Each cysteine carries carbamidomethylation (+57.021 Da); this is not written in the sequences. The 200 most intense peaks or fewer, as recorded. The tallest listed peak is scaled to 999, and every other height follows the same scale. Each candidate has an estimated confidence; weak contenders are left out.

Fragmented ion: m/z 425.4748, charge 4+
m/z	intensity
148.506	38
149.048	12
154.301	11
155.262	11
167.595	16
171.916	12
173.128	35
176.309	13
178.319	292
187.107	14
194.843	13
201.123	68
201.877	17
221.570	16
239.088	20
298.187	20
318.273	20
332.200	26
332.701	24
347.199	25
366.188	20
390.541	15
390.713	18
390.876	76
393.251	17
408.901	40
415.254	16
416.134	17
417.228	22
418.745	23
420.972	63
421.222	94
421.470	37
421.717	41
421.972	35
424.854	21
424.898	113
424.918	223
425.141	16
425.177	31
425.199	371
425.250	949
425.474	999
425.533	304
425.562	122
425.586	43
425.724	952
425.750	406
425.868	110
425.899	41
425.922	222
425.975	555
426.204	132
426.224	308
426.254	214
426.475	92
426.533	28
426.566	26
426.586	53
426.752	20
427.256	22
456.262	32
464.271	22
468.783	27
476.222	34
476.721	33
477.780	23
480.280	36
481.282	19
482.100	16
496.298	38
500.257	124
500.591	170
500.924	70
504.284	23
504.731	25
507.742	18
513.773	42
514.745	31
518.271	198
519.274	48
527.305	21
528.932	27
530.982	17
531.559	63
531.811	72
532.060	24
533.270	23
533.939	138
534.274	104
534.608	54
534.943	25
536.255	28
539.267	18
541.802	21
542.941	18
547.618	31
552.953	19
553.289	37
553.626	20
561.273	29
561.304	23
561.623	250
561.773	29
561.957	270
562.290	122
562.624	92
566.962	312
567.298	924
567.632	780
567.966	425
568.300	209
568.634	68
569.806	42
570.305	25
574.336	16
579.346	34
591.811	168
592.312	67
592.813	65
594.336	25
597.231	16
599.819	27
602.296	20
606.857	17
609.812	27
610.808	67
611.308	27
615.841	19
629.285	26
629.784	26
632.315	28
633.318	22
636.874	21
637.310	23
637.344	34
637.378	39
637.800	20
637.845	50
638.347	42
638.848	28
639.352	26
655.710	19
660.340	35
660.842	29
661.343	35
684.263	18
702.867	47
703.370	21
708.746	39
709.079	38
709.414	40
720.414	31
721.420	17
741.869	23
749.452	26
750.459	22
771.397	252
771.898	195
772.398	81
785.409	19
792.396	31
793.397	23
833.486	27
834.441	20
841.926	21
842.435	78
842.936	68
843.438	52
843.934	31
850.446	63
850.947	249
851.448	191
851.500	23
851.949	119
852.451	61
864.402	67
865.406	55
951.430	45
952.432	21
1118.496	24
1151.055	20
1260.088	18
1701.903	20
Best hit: VTYHNMTSGIVALHR, almost certain, 99%
Chemical formula: C74H119N23O21S
Theoretical neutral mass: 1697.8672 Da
Error: +1.7 ppm
Matched intensity: 26%
Bond coverage: 12 of 14
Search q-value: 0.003
Observed mass: 1697.870 Da
Stretches of unproven order: M6-T7, A12-L13
Ions assigned:
a2: 173.128
b2: 201.123
y5^2+: 298.187
z8^2+: 418.745
parent-H2O^4+: 420.972
parent-H2O^4+ isotope: 421.222
parent-H2O^4+ 2nd isotope: 421.470
parent^4+: 425.474
c8^2+: 476.222
c8^2+ isotope: 476.721
z4: 480.280
z4 isotope: 481.282
y4: 496.298
y13^3+: 500.257
y13^3+ isotope: 500.591
y13^3+ 2nd isotope: 500.924
c9^2+: 504.731
c4: 518.271
c4 isotope: 519.274
y14^3+: 533.939
y14^3+ isotope: 534.274
y14^3+ 2nd isotope: 534.608
y14^3+ 3rd isotope: 534.943
parent^3+: 566.962
z5: 579.346
z11^2+: 591.811
z11^2+ isotope: 592.312
z11^2+ 2nd isotope: 592.813
y11^2+: 599.819
b11^2+: 602.296
c11^2+: 610.808
c11^2+ isotope: 611.308
c5: 632.315
c5 isotope: 633.318
z12^2+: 660.340
z12^2+ isotope: 660.842
z12^2+ 2nd isotope: 661.343
c13^2+: 702.867
c13^2+ isotope: 703.370
z13^2+: 741.869
z7: 749.452
z7+H: 750.459
c14^2+: 771.397
c14^2+ isotope: 771.898
c14^2+ 2nd isotope: 772.398
z14^2+: 792.396
c7: 864.402
c7 isotope: 865.406
c8: 951.430
c8 isotope: 952.432

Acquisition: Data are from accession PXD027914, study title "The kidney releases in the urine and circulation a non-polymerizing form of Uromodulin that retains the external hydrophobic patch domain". Experimental condition: organism: Homo sapiens; method: Orbitrap Fusion Lumos, trypsin digest, EThcD. Protease: trypsin. The fragmentation method was EThcD.